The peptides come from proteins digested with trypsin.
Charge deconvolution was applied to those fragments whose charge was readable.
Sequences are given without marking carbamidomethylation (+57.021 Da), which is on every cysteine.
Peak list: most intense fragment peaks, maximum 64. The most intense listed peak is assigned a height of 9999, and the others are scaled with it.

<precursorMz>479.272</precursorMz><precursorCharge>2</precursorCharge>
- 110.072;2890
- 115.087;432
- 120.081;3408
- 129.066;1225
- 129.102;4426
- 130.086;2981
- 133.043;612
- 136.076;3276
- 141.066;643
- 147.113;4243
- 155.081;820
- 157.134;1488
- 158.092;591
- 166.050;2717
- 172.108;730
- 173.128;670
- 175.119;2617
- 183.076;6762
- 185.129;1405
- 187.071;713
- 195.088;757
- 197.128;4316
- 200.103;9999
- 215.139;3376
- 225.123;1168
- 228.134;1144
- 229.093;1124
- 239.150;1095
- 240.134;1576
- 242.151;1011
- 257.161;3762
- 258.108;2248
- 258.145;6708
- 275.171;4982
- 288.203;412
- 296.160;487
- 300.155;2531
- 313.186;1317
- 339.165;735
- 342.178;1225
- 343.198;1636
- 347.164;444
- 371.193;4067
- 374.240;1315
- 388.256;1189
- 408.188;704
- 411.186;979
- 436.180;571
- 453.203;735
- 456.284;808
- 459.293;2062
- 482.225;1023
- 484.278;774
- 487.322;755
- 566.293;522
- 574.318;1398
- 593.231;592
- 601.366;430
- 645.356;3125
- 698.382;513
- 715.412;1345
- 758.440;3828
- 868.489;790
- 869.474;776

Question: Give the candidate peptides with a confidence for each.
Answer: AQLADAIQK
Match confidence: very high

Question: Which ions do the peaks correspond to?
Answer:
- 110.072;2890 n/a
- 115.087;432 n/a
- 120.081;3408 n/a
- 129.066;1225 n/a
- 129.102;4426 y1-18
- 130.086;2981 y1-17
- 133.043;612 n/a
- 136.076;3276 n/a
- 141.066;643 n/a
- 147.113;4243 y1
- 155.081;820 n/a
- 157.134;1488 int. LA-28
- 158.092;591 n/a
- 166.050;2717 n/a
- 172.108;730 a2
- 173.128;670 n/a
- 175.119;2617 n/a
- 183.076;6762 b2-17
- 185.129;1405 int. LA
- 187.071;713 int. AD
- 195.088;757 n/a
- 197.128;4316 n/a
- 200.103;9999 b2
- 215.139;3376 n/a
- 225.123;1168 n/a
- 228.134;1144 n/a
- 229.093;1124 n/a
- 239.150;1095 n/a
- 240.134;1576 n/a
- 242.151;1011 int. QL
- 257.161;3762 y2-18
- 258.108;2248 int. ADA
- 258.145;6708 y2-17
- 275.171;4982 y2
- 288.203;412 n/a
- 296.160;487 b3-17
- 300.155;2531 int. LAD
- 313.186;1317 b3
- 339.165;735 n/a
- 342.178;1225 n/a
- 343.198;1636 n/a
- 347.164;444 n/a
- 371.193;4067 int. LADA
- 374.240;1315 n/a
- 388.256;1189 y3
- 408.188;704 n/a
- 411.186;979 n/a
- 436.180;571 n/a
- 453.203;735 n/a
- 456.284;808 n/a
- 459.293;2062 y4
- 482.225;1023 b5-17
- 484.278;774 n/a
- 487.322;755 n/a
- 566.293;522 n/a
- 574.318;1398 y5
- 593.231;592 n/a
- 601.366;430 n/a
- 645.356;3125 y6
- 698.382;513 n/a
- 715.412;1345 n/a
- 758.440;3828 y7
- 868.489;790 y8-18
- 869.474;776 y8-17

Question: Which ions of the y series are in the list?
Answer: y1, y2, y3, y4, y5, y6 and y7.

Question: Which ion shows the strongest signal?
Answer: m/z 200.103 is identified as b2, representing the first 2 residues (AQ), charge 1+.

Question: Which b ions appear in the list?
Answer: b2 and b3.